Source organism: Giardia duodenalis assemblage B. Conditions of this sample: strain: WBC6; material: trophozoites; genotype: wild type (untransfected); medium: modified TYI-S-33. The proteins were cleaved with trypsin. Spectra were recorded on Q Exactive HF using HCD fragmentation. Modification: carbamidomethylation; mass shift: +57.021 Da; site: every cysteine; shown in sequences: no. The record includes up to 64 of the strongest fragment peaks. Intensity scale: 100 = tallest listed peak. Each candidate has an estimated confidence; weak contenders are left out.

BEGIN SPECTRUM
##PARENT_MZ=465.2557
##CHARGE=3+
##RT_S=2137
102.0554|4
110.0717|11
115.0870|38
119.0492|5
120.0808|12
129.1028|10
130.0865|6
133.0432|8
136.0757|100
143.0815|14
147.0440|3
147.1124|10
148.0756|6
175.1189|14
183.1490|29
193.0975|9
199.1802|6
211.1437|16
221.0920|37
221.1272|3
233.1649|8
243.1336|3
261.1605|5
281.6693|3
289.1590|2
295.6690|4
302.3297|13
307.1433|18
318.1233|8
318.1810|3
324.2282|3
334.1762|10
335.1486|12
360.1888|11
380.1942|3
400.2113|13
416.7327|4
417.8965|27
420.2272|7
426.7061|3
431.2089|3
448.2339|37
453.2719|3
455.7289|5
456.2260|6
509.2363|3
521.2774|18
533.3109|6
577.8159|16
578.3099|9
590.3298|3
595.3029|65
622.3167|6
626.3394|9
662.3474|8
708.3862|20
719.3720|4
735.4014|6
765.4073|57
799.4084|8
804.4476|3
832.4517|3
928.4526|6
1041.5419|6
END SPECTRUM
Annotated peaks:
  147.1124 y1 +K
  307.1433 y2 +C
  420.2272 y3 +L
  533.3109 y4 +L
  662.3474 y5 +E
  799.4084 y6 +H
  400.2113 y6++
  928.4526 y7 +E
  1041.5419 y8 +L
  521.2774 y8++
  577.8159 y9++ +L
  626.3394 y10++ +P
  417.8965 y10+++
  143.0815 b2 +AA
  129.1028 y1-H2O
  130.0865 y1-NH3
  455.7289 y7-H2O++
  456.2260 y7-NH3++
  115.0870 a2
  324.2282 internal PLL
  380.1942 internal LEH
  453.2719 internal PLLE
  509.2363 internal LEHE
  590.3298 internal PLLEH
  719.3720 internal PLLEHE
  102.0554 Imm-E
  110.0717 Imm-H
  133.0432 Imm-C(cam)
Possible sequences:
  AAPLLEHELLCK (confidence 0.99)
Formula: C62H104N16O18S; Precursor mass error: +1.3 ppm; Cleavages seen: 10 of 11; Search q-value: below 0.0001; Order taken from the database: none